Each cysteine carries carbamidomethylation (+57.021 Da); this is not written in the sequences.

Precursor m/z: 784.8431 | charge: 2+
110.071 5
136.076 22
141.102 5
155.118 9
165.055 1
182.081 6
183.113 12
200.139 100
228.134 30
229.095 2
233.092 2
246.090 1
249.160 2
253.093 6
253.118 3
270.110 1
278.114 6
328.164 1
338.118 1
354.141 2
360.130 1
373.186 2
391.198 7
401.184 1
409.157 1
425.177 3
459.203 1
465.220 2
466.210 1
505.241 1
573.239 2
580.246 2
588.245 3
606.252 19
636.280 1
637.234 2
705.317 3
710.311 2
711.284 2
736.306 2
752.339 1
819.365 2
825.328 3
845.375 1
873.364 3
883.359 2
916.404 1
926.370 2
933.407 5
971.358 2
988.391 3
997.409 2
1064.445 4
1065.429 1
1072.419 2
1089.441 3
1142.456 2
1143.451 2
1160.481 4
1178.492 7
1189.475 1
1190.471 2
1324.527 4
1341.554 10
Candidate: NIYNMNNVHDTAY (99%)
Modified residues: none | Calculated monoisotopic mass: 1567.6725 Da | Precursor error: -0.6 ppm | Matched intensity: 77% | Cleavages seen: 9 of 12 | Protein's organism: Plasmodium falciparum | Neutral mass: 1567.672 Da | Order taken from the database: N1-I2, H9-T11
Fragment ions: 110.071 imm H, 136.076 imm Y, 182.081 y1, 200.139 a2, 228.134 b2, 229.095 NN internal, 246.090 NM internal, 253.093 HD internal, 253.118 y2, 278.114 YN internal, 328.164 NNV internal, 354.141 HDT internal, 373.186 b3-18, 391.198 b3, 401.184 y7-18^2, 409.157 YNM internal, 425.177 HDTA internal, 459.203 MNNV internal, 465.220 NNVH internal, 505.241 b4, 588.245 y5-18, 606.252 y5, 636.280 b5, 705.317 y6, 819.365 y7, 933.407 y8, 1064.445 y9, 1160.481 y10-18, 1178.492 y10, 1324.527 y11-17, 1341.554 y11

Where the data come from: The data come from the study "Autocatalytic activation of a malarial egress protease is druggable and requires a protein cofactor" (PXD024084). The sample comes from Plasmodium falciparum 3D7. The sample: material: schizonts (in human erythrocytes); extract: anti-HA immunoprecipitate, SDS-PAGE gel band; fraction: gel band J. Cleavage enzyme: trypsin. Fragmentation: HCD; instrument: Orbitrap Fusion Lumos.